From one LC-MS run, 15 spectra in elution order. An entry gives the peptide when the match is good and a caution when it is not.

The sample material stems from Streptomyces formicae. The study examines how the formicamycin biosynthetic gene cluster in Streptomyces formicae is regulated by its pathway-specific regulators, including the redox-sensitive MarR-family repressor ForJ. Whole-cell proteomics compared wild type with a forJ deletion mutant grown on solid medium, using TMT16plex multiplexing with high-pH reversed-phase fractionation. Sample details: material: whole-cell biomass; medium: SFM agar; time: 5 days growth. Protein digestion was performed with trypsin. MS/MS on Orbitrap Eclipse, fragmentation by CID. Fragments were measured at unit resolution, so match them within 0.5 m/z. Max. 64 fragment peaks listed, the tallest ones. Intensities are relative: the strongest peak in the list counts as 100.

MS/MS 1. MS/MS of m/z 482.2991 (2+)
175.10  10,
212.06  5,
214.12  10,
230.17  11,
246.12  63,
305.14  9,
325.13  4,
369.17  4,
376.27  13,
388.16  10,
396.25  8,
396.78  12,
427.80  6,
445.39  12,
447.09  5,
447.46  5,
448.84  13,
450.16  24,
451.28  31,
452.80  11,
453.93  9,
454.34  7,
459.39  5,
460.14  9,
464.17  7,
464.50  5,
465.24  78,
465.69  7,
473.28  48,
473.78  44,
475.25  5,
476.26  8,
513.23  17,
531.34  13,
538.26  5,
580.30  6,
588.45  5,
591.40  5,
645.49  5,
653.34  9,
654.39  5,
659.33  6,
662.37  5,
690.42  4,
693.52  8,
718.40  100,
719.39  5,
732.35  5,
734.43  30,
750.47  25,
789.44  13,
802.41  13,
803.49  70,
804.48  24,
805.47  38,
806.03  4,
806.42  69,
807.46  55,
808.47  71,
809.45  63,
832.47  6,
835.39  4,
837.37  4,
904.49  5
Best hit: unassigned

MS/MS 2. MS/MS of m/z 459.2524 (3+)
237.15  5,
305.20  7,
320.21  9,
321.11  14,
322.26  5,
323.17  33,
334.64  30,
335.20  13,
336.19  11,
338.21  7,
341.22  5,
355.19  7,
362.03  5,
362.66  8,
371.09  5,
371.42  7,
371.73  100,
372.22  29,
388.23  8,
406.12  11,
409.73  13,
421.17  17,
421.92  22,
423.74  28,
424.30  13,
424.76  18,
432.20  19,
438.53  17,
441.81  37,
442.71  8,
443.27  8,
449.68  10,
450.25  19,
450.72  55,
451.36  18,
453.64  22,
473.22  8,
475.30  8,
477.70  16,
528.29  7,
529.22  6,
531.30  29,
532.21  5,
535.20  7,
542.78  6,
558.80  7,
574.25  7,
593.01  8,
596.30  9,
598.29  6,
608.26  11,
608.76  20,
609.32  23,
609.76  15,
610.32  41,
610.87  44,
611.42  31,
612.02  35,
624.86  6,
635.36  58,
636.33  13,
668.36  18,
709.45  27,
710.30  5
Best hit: not identified

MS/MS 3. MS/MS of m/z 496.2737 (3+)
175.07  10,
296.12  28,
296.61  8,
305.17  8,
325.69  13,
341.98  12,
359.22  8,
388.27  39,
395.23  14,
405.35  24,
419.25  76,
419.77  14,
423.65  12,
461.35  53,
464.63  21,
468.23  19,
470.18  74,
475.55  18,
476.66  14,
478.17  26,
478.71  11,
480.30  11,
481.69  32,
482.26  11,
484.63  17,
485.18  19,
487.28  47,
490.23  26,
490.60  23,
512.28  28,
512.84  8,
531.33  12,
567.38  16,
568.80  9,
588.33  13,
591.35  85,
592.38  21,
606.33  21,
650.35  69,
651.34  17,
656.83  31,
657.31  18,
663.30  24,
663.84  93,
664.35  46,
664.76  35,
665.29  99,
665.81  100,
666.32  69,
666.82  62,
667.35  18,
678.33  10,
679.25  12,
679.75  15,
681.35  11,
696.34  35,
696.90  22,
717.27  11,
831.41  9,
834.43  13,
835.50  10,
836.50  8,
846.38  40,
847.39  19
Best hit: unknown

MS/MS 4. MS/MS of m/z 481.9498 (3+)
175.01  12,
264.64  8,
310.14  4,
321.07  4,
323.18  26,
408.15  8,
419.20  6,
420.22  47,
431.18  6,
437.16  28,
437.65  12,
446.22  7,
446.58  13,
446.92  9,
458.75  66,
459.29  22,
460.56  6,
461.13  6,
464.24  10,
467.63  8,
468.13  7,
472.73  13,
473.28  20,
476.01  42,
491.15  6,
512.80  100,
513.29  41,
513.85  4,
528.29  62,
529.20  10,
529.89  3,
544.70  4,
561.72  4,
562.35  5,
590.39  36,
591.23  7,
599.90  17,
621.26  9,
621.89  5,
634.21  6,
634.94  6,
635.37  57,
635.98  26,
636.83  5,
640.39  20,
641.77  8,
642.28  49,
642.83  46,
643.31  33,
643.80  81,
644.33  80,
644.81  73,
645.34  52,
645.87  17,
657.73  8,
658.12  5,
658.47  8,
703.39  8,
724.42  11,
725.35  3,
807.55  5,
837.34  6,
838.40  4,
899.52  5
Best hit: [+304.2071]-DAVLGRPGGAAR
ID confidence: 0.95
Elemental formula: C55[13C]7H107N19[15N]2O18 | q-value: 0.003 | Protein: Putative succinoglycan biosynthesis protein (KY5_1598, A0A291Q544)
Assigned peaks: {"175.01": "y1", "431.18": "y5", "528.29": "y6", "264.64": "y6(2+)", "512.80": "y11(2+)", "420.22": "b1", "491.15": "b2", "590.39": "b3", "703.39": "b4", "458.75": "b6(2+)", "599.90": "b10(2+)", "635.37": "b11(2+)", "724.42": "y8-17", "473.28": "b2-18", "562.35": "a3", "476.01": "parent-18(3+)", "529.20": "y6 M+1", "591.23": "b3 M+1", "725.35": "y8-17 M+1"}

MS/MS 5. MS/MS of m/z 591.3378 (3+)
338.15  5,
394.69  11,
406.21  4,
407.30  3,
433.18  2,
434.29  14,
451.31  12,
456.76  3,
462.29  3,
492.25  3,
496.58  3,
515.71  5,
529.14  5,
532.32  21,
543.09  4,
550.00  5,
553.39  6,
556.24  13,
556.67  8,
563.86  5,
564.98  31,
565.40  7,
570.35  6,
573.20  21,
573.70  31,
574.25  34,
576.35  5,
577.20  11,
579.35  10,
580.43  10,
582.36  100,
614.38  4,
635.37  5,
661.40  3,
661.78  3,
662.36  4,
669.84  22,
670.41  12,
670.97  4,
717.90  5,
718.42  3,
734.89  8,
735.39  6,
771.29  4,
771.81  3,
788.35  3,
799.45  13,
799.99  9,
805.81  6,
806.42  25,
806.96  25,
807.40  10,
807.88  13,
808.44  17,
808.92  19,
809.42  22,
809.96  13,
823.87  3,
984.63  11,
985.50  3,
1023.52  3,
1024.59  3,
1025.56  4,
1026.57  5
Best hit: [+304.2071]-EPTRPVTLAAQER
ID confidence: 0.98
Elemental formula: C70[13C]7H131N21[15N]2O24 | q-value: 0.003 | Protein: Uncharacterized protein (KY5_0716, A0A291Q2N8)
Assigned peaks: {"574.25": "y5", "669.84": "y12(2+)", "434.29": "b1", "635.37": "b9(2+)", "799.45": "b12(2+)", "556.24": "y5-18", "614.38": "b3-18", "406.21": "a1", "394.69": "y7(2+) or b4(2+)", "984.63": "y9 or b6"}

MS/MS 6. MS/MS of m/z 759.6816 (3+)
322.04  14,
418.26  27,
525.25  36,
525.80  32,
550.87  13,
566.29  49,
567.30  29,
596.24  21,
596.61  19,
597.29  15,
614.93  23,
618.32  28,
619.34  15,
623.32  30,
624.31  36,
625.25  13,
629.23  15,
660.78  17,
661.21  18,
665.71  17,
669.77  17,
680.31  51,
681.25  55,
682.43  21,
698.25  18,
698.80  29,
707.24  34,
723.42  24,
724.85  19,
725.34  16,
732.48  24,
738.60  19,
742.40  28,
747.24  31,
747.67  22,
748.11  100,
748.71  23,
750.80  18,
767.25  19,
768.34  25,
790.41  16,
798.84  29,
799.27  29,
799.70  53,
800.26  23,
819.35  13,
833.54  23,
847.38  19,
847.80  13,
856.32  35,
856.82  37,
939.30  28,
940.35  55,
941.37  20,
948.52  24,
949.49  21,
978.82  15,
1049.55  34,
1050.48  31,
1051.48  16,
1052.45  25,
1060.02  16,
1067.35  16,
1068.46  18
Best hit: unassigned

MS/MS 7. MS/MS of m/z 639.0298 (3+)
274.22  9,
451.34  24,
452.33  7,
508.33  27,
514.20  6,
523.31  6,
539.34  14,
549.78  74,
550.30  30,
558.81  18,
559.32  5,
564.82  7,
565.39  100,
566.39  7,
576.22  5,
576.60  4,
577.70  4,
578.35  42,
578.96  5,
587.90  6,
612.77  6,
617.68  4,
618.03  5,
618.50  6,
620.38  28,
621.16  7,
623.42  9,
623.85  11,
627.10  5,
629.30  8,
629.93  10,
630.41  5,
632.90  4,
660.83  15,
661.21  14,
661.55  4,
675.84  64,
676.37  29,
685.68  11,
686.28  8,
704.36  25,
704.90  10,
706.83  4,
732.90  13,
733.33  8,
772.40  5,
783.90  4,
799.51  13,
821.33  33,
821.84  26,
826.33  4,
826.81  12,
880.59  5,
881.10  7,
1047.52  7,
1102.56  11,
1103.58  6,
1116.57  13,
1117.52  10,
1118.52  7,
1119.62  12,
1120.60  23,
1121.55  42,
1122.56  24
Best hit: [+304.2071]-DGVPVTATAYAGGK[+304.2071]
ID confidence: 0.90
Elemental formula: C73[13C]14H141N17[15N]4O26 | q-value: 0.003 | Protein: Beta-galactosidase (KY5_7374, A0A291QLF4)
Assigned peaks: {"451.34": "y1", "508.33": "y2", "565.39": "y3", "799.51": "y5", "576.22": "b3", "772.40": "b5", "523.31": "b8(2+)", "1116.57": "b9", "558.81": "b9(2+)", "675.84": "b11(2+)", "704.36": "b12(2+)", "732.90": "b13(2+)", "618.50": "y4-18", "549.78": "b9-18(2+)", "452.33": "y1 M+1", "566.39": "y3 M+1", "1117.52": "b9 M+1"}

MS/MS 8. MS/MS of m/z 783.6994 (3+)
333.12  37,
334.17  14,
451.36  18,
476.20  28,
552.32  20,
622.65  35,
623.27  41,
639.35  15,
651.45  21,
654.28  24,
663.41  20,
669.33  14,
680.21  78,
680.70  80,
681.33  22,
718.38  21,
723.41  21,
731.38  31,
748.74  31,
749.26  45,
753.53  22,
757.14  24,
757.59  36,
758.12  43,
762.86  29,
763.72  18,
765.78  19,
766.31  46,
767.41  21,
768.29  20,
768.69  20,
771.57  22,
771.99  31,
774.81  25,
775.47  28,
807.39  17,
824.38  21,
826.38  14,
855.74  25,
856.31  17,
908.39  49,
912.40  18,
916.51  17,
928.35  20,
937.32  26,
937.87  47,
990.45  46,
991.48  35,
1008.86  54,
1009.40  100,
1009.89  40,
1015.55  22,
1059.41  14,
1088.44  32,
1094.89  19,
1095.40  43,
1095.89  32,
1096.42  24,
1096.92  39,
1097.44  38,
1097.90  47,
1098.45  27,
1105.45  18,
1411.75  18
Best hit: no reliable match

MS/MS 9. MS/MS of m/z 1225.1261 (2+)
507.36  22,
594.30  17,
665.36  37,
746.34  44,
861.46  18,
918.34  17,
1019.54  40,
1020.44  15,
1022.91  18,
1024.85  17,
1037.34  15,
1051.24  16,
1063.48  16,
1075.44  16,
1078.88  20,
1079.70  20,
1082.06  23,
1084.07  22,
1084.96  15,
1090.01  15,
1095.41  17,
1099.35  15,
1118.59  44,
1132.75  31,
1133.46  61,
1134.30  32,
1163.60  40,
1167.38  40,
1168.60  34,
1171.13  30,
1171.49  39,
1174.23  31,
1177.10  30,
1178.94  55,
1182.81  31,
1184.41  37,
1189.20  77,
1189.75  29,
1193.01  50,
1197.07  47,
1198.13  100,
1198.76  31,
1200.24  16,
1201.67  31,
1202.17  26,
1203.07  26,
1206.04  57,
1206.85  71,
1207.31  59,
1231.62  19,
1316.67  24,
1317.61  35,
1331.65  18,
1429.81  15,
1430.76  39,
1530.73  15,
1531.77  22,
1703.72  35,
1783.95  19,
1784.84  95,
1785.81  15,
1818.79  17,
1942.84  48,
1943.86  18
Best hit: unknown

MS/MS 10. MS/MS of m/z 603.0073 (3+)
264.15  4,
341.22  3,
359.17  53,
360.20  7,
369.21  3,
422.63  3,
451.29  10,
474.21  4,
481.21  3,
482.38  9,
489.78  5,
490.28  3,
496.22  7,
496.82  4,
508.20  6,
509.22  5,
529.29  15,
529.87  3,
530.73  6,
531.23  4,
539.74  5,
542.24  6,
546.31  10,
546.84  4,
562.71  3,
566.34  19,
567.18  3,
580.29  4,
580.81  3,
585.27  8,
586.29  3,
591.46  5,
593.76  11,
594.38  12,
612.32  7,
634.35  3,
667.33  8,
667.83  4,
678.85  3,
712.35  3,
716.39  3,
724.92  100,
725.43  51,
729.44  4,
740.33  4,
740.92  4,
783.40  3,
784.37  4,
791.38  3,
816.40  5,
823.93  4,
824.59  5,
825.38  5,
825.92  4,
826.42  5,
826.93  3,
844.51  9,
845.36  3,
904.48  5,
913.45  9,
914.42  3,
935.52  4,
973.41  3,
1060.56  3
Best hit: [+304.2071]-VTEPIFSYDK[+304.2071]
ID confidence: 0.75
Assigned peaks: {"451.29": "y1", "566.34": "y2", "729.44": "y3", "816.40": "y4", "482.38": "y5(2+)", "634.35": "b3", "844.51": "b5", "567.18": "y2 M+1", "845.36": "b5 M+1"}

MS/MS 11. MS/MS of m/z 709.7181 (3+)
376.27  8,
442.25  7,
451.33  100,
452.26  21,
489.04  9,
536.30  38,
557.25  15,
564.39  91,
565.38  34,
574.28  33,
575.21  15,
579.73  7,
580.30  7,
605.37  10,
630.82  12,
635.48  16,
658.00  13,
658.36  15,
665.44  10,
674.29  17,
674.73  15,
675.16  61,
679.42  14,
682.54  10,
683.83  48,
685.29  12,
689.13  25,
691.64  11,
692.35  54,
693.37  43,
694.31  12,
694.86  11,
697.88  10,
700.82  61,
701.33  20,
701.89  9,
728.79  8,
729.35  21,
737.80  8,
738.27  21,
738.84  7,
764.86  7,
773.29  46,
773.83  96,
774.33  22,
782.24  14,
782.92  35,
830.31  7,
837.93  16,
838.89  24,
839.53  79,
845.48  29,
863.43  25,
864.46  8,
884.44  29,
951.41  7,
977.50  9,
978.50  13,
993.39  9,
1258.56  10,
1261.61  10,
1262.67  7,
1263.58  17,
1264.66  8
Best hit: not identified

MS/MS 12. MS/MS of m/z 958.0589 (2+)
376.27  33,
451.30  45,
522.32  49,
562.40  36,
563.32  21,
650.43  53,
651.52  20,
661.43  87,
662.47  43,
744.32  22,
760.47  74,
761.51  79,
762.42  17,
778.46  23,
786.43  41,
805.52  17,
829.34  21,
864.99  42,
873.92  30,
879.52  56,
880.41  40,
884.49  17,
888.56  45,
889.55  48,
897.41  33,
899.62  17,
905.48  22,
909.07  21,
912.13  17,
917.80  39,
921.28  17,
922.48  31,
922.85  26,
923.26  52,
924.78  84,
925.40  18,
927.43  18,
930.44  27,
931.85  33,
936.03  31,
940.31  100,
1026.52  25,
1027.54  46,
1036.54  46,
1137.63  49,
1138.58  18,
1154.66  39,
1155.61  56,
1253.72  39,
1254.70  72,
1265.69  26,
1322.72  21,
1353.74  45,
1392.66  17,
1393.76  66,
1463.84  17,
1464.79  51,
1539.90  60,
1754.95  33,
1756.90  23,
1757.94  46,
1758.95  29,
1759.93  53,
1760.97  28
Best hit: [+304.2071]-AWVVQFTQGAAK[+304.2071] via the M+1 peak
ID confidence: 0.90
Elemental formula: C77[13C]14H142N18[15N]4O22
Assigned peaks: {"451.30": "y1", "522.32": "y2", "650.43": "y4", "778.46": "y5", "879.52": "y6", "1026.52": "y7", "1154.66": "y8", "1253.72": "y9", "376.27": "b1", "562.40": "b2", "661.43": "b3", "760.47": "b4", "888.56": "b5", "1392.66": "b10", "1463.84": "b11", "651.52": "y4 M+1", "662.47": "b3 M+1", "880.41": "y6 M+1"}

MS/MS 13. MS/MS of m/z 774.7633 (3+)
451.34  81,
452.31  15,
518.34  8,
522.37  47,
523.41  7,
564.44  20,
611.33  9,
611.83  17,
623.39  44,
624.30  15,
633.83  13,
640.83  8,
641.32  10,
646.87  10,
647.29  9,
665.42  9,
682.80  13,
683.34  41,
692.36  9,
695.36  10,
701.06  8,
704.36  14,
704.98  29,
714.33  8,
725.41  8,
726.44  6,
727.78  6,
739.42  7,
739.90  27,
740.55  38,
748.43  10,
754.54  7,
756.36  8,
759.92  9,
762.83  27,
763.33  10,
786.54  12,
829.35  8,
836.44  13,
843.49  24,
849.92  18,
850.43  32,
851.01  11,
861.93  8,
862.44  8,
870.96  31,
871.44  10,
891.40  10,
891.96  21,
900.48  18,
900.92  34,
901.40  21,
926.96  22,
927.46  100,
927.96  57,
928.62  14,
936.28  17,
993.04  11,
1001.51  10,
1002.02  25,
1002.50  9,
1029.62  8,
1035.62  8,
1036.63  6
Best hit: unassigned

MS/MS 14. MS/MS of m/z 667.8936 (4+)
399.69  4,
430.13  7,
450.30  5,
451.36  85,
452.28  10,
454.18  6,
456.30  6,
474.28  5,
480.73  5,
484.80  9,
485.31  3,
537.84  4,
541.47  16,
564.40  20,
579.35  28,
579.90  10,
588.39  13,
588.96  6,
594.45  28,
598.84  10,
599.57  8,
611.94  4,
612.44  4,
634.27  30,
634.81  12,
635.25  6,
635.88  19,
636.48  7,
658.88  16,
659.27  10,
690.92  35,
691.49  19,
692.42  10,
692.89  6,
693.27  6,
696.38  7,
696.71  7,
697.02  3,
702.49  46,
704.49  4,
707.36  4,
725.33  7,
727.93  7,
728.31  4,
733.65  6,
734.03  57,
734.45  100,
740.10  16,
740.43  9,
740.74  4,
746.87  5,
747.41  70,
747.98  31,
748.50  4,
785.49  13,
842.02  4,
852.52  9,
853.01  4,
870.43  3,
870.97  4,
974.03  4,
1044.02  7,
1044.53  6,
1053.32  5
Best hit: [+304.2071]-GHLADLGLDAIIPIGGEGTLK[+304.2071]
ID confidence: 0.99
Elemental formula: C108[13C]14H204N26[15N]4O35 | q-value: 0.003 | Protein: ATP-dependent 6-phosphofructokinase (pfkA, A0A291Q1J8)
Assigned peaks: {"451.36": "y1", "564.40": "y2", "588.39": "y9(2+)", "612.44": "b3", "484.80": "b7(2+)", "541.47": "b8(2+)", "598.84": "b9(2+)", "634.27": "b10(2+)", "690.92": "b11(2+)", "747.41": "b12(2+)", "852.52": "b14(2+)", "974.03": "b17(2+)", "1053.32": "b19(2+)", "704.49": "y4-18", "635.88": "y10-18(2+)", "785.49": "y13-18(2+)", "594.45": "b3-18", "452.28": "y1 M+1"}

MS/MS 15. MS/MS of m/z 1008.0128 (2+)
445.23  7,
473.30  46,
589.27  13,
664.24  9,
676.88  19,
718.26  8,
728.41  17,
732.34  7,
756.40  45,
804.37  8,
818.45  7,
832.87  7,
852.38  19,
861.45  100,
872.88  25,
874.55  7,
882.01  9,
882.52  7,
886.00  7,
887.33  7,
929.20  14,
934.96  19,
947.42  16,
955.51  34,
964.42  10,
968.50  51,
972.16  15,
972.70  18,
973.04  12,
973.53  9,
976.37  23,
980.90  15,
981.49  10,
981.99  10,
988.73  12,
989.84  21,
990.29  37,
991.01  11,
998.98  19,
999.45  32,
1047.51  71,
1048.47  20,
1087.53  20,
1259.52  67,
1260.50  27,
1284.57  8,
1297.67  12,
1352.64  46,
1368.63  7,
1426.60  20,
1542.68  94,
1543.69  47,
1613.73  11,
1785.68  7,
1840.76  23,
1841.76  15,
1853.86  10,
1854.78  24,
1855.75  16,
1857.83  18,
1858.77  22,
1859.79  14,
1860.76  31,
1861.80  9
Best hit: no confident match